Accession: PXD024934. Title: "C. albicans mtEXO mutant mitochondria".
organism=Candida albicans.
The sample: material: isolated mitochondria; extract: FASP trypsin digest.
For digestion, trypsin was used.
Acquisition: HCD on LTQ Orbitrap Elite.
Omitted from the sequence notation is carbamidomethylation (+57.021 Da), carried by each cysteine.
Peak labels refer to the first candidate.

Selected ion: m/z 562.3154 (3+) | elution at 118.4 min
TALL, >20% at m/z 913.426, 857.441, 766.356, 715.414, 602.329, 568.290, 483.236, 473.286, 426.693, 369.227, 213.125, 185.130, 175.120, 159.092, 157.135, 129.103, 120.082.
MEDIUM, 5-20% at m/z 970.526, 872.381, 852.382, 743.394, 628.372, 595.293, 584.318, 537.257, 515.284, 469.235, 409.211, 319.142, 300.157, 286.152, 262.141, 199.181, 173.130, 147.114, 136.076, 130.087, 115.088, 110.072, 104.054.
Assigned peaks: 175.120 is y1 +R, 473.286 is y4 +GLQ, 602.329 is y5 +E, 715.414 is y6 +I, 515.284 is b5, 628.372 is b6 +I, 743.394 is b7 +D, 857.441 is b8 +N, 970.526 is b9 +L, 286.152 is y2-NH3, 584.318 is y5-H2O, 300.157 is internal-GEI
Hits:
1. SKGEIIDNLIEGLQR (prob. 99%)
Modified residues: none | Chemical formula: C72H125N21O25 | Monoisotopic mass: 1683.9155 Da | Backbone bonds with an ion: 8 of 14 | From protein: Glutamine--fructose-6-phosphate aminotransferase [isomerizing] (GFA1, P53704) | Protein positions: 15-29 | Species: Candida albicans | Neutral mass: 1683.924 Da